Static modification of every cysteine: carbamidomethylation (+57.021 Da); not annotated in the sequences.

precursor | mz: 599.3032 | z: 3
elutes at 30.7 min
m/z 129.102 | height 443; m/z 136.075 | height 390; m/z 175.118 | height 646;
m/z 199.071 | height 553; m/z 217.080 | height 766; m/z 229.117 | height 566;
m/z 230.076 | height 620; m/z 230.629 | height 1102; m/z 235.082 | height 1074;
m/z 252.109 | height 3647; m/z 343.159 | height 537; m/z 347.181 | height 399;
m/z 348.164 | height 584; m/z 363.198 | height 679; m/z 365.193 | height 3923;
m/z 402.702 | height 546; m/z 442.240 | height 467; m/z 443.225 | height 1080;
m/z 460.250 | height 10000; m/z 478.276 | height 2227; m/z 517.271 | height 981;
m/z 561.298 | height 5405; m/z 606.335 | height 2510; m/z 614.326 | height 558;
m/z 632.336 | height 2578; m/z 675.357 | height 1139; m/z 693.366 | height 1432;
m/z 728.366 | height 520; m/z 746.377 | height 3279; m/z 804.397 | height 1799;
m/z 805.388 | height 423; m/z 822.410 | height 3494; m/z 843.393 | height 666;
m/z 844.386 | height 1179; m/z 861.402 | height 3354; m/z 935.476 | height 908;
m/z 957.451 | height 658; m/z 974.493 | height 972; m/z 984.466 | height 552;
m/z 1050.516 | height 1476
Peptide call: NHILQSELDNATPTSR
Est. probability: 0.99
Other contenders: nothing close
Mods: none
Calculated mass: 1794.8860 Da
Precursor mass error: +1.0 ppm
Backbone bonds with an ion: 13 of 15
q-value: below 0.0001
Source protein: Nuclear distribution protein PAC1 (PAC1, A0A8S8ZPS6)
Organism: Sordaria macrospora
Residues whose order the peaks leave open: N1-H2, T14-S15
Peak identities:
175.118  y1
363.198  y3
460.250  y4
230.629  y4²⁺
561.298  y5
632.336  y6
746.377  y7
861.402  y8
974.493  y9
252.109  b2
365.193  b3
478.276  b4
606.335  b5
693.366  b6
822.410  b7
1050.516  b9
442.240  y4-H2O
443.225  y4-NH3
614.326  y6-H2O
728.366  y7-H2O
843.393  y8-H2O
844.386  y8-NH3
235.082  b2-NH3
348.164  b3-NH3
675.357  b6-H2O
804.397  b7-H2O
805.388  b7-NH3
402.702  b7-H2O²⁺
199.071  SE-H2O internal
217.080  SE internal
229.117  LD internal
230.076  DN internal
343.159  LDN internal

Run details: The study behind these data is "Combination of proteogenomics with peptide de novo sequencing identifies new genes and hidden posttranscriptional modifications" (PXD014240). Species sampled: Sordaria macrospora. Sample details: strain: R19027 (wild type); genotype: wild type; genome: PRJNA391581; material: mycelium; time: 7 days; medium: BMM liquid medium; method: trypsin digestion, pH 8. Proteins were subjected to digestion with trypsin.